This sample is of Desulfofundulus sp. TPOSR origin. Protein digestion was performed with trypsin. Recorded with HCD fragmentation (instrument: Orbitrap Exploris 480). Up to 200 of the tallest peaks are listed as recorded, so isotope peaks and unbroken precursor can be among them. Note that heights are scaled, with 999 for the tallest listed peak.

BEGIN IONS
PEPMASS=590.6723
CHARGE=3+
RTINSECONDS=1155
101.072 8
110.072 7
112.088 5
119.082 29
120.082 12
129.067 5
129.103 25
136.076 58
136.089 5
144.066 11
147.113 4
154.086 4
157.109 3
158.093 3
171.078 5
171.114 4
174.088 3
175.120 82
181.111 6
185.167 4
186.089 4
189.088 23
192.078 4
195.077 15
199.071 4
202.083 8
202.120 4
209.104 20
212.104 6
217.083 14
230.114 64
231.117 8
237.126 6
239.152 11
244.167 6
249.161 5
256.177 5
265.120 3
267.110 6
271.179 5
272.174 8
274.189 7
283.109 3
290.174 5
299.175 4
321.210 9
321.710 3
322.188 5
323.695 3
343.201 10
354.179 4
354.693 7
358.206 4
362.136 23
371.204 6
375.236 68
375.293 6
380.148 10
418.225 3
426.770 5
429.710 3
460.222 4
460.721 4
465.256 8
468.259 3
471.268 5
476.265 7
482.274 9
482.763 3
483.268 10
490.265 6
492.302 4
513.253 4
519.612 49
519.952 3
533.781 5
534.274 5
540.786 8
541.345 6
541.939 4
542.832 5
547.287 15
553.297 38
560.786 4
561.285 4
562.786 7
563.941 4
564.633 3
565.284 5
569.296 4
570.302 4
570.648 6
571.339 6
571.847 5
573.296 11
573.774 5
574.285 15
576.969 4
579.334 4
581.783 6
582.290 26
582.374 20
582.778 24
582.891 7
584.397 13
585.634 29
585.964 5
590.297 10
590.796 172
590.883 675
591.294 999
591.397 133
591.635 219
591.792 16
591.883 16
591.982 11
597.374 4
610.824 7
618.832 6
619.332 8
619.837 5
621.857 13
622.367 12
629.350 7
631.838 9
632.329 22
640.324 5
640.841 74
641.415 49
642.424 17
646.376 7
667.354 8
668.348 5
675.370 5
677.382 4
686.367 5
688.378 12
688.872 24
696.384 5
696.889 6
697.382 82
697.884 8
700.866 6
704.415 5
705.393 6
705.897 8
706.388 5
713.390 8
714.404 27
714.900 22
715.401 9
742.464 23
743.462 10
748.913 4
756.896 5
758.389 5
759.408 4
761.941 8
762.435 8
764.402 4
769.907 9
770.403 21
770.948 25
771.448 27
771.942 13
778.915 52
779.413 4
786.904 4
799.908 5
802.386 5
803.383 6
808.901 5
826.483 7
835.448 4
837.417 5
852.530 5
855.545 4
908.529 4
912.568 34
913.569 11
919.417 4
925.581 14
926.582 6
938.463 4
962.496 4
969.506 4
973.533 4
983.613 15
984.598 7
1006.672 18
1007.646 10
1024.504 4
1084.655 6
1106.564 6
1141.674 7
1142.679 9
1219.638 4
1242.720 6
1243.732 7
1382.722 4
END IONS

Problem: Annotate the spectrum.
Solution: 175.120 = y1, 641.415 = y5, 321.210 = y5 2+, 742.464 = y6, 855.545 = y7, 912.568 = y8, 983.613 = y9, 492.302 = y9 2+, 1084.655 = y10, 542.832 = y10 2+, 1141.674 = y11, 571.339 = y11 2+, 1242.720 = y12, 621.857 = y12 2+, 714.404 = y14 2+, 770.948 = y15 2+, 230.114 = b2, 343.201 = b3, 157.109 = y1-H2O, 158.093 = y1-NH3, 677.382 = y13-NH3 2+, 705.393 = y14-H2O 2+, 705.897 = y14-NH3 2+, 761.941 = y15-H2O 2+, 212.104 = b2-H2O, 668.348 = b7-H2O, 202.120 = a2, 299.175 = internal-QLG, 101.072 = immonium Q, 112.088 = immonium R-NH3, 231.117 = b2 13C, 321.710 = y5 2+ 13C, 642.424 = y5 13C, 714.900 = y14 2+ 13C, 715.401 = y14 2+ 13C2, 743.462 = y6 13C, 771.448 = y15 2+ 13C, 913.569 = y8 13C, 1142.679 = y11 13C, 1243.732 = y12 13C

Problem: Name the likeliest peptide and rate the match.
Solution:
- TQLGQTGTAGLTPLQKR, probability 99%

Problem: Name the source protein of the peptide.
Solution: Winged helix-turn-helix DNA-binding (SAMN02745219_00473, A0A1M6BPY5, Desulfofundulus thermosubterraneus), residues 51 to 67.

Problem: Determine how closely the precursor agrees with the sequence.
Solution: Using the theoretical m/z of 590.6671, one obtains an error of +8.8 ppm.

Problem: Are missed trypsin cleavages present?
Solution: 1, located after K16.

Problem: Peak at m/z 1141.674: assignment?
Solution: m/z 1141.674 is assigned as y11, that is, the last 11 residues (GTAGLTPLQKR), charge 1+.